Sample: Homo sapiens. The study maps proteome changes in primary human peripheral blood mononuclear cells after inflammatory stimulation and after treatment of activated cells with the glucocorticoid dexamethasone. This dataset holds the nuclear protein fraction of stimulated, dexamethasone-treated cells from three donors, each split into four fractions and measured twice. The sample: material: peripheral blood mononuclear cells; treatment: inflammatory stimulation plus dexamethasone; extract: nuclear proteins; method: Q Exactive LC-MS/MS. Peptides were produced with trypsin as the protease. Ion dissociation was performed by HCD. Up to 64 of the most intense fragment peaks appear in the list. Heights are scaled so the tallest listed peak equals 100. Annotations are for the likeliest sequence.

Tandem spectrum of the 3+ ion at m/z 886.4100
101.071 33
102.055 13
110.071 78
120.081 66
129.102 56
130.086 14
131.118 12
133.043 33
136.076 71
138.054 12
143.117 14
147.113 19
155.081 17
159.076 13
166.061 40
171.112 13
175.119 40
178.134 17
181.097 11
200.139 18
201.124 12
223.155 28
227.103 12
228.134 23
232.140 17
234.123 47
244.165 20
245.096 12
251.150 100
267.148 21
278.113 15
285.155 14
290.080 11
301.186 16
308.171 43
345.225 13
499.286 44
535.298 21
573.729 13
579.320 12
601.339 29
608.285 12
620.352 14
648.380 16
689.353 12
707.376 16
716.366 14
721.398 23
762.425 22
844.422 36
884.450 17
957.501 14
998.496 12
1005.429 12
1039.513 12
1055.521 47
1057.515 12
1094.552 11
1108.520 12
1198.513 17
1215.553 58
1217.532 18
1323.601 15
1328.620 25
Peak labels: 147.113 = y1 +K, 244.165 = y2 +P, 301.186 = y3 +G, 620.352 = y5 +YR, 721.398 = y6 +T, 884.450 = y7 +Y, 998.496 = y8 +N, 1055.521 = y9 +G, 1215.553 = y10 +C(cam), 608.285 = y10^2, 1005.429 = y16^2, 251.150 = b2 +LH, 308.171 = b3 +G, 535.298 = b5 +LN, 648.380 = b6 +I, 762.425 = b7 +N, 129.102 = y1-18, 130.086 = y1-17, 1198.513 = y10-17, 223.155 = a2, 143.117 = int. GL-28, 155.081 = int. GP, 171.112 = int. GL, 200.139 = int. LN-28, 228.134 = int. LN, 278.113 = int. NY, 285.155 = int. GLN, 290.080 = int. C(cam)E, 102.055 = imm(E), 110.071 = imm(H), 133.043 = imm(C(cam)), 136.076 = imm(Y)
Peptide call: LHGLNINYN(deam)C(cam)EIC(cam)GNYTYRGPK
Reliability: very likely, 90%
Mods: deamidation on N9, carbamidomethylation on C10 and carbamidomethylation on C13
Elemental formula: C115H173N33O36S2
Backbone bonds with an ion: 14 of 21
From protein: Splicing factor 3A subunit 3 (SF3A3, Q12874)
Species: Homo sapiens
Residues whose order the peaks leave open: L1-H2, L4-N5, Y8-I12, Y18-R19